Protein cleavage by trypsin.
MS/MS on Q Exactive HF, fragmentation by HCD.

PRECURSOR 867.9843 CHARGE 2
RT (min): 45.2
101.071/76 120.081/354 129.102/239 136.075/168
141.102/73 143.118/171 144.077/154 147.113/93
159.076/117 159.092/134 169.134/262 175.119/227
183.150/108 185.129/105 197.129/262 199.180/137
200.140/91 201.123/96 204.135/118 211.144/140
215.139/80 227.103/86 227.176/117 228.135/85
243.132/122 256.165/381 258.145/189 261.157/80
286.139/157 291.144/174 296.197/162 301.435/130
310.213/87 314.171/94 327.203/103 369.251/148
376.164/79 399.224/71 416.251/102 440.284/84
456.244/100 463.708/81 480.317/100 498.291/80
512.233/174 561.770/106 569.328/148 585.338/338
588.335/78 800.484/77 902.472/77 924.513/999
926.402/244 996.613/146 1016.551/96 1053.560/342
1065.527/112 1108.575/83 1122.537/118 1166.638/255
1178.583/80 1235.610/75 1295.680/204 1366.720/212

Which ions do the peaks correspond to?
y8 924.51 | b3 256.17 | y9 1053.56 | y5 585.34 | y10 1166.64 | y1 175.12 | y12 1366.72 | y11 1295.68 | b4 369.25 | b6 569.33 | internal-LAE 314.17 | b5 440.28

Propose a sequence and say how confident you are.
1) AALLAELEPLEPEALR	99%

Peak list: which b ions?
b3, b4, b5 and b6.

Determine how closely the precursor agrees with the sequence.
m/z calculated: 867.9855. Resulting error: -1.3 ppm.

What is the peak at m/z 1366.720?
Ion y12 is the peak at m/z 1366.720: the last 12 residues (AELEPLEPEALR), charge 1+.

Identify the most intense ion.
Assignment for m/z 924.513: y8, i.e. the last 8 residues (PLEPEALR), charge 1+.